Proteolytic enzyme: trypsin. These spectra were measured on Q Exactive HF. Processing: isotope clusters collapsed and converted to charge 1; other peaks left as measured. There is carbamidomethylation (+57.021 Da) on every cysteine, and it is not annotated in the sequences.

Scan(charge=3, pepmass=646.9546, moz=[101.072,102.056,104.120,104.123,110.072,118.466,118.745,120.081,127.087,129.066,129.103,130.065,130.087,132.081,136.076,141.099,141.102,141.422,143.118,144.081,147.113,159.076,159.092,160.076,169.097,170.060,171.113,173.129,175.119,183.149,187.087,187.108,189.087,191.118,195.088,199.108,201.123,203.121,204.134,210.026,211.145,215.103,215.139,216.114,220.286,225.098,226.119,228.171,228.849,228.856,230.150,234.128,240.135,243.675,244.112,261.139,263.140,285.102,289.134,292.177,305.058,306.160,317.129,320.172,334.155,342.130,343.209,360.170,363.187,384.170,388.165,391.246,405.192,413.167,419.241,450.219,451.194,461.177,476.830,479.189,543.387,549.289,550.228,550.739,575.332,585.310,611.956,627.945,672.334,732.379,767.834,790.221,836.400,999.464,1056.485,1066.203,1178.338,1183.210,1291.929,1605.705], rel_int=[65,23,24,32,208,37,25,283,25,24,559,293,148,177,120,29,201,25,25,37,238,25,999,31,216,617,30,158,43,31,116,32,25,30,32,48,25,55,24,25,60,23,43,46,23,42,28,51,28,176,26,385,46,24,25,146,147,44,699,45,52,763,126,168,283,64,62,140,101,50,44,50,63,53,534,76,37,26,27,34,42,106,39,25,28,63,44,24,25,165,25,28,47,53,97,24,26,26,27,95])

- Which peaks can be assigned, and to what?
  - 147.113: y1 +K
- 363.187: y3 +SE
- 450.219: y4 +S
- 549.289: y5 +V
- 836.400: y8 +GTE
- 999.464: y9 +Y
- 1056.485: y10 +G
- 767.834: y14^2+
- 1605.705: y15 +A
- 334.155: b2 +WF
- 405.192: b3 +A
- 129.103: y1-H2O
- 130.087: y1-NH3
- 306.160: a2
- 342.130: PED internal
- 413.167: APED internal
- 479.189: PEDH internal
- 102.056: imm. E
- 110.072: imm. H
- 120.081: imm. F
- 136.076: imm. Y
- 159.092: imm. W

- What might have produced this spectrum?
  WFAPEDHGYGTEVSSEK
Confidence in the match: secure

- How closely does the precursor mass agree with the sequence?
  Computed m/z 646.9550, giving -0.6 ppm error.

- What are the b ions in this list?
  b2 and b3.